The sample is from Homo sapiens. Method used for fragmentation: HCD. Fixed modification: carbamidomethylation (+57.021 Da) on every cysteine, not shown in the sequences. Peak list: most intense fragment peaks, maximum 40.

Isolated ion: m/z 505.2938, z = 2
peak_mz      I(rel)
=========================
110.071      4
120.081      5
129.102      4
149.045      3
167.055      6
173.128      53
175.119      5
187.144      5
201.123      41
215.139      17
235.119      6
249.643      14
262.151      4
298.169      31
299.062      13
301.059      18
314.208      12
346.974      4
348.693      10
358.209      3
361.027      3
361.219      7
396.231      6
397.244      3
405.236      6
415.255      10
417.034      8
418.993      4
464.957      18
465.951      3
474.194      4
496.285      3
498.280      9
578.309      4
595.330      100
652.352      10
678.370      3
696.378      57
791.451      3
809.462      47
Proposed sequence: SLITPHVSR
Match confidence: 99%
Other contenders: none close
Mods: none; Chemical formula: C44H76N14O13; Theoretical neutral mass: 1008.5716 Da; Bond coverage: 7 of 8; Order taken from the database: S1-L2
Assigned peaks:
110.071  immonium H
173.128  a2
175.119  y1
187.144  internal-IT-CO
201.123  b2
215.139  internal-IT
235.119  internal-PH
249.643  y4++
262.151  y2
298.169  y5++
314.208  b3
348.693  y6++
361.219  y3
396.231  y7-H2O++
397.244  b4-H2O
405.236  y7++
415.255  b4
496.285  prec-H2O++
498.280  y4
578.309  y5-NH3
595.330  y5
678.370  y6-H2O
696.378  y6
791.451  y7-H2O
809.462  y7